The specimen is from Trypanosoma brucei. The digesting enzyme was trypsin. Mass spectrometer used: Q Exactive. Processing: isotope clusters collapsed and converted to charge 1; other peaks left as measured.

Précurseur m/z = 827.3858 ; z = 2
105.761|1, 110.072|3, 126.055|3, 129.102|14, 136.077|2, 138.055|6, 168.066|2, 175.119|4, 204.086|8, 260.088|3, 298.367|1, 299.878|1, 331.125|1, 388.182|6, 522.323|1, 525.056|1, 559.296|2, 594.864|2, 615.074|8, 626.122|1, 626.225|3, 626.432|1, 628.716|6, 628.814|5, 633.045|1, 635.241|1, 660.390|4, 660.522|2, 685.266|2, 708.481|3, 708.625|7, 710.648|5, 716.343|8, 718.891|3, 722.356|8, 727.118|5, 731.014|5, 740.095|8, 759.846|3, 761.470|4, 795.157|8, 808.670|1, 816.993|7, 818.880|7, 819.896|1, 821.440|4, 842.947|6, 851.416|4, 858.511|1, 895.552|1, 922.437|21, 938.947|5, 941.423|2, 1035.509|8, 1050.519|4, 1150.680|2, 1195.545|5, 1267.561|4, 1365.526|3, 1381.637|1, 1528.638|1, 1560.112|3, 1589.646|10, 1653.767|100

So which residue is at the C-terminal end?
Residue: arginine (R).

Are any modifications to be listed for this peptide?
Yes; carbamidomethylation on C6.

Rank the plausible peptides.
KSGDAC[Carbamidomethyl]IAEYQQAGR
Confidence in the match: confident, 99%

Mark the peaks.
136.077: imm Y; 175.119: y1; 388.182: b4; 559.296: y5; 722.356: y6; 818.880: precursor-17(2+); 851.416: y7; 922.437: y8; 1035.509: y9; 1195.545: y10; 1381.637: y12; 1653.767: precursor

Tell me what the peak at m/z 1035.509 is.
For m/z 1035.509, the assignment is y9: the last 9 residues (IAEYQQAGR), charge 1+.

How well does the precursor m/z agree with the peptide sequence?
The theoretical m/z is 827.3861, which gives an error of -0.4 ppm.

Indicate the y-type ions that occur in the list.
y1, y5, y6, y7, y8, y9, y10 and y12.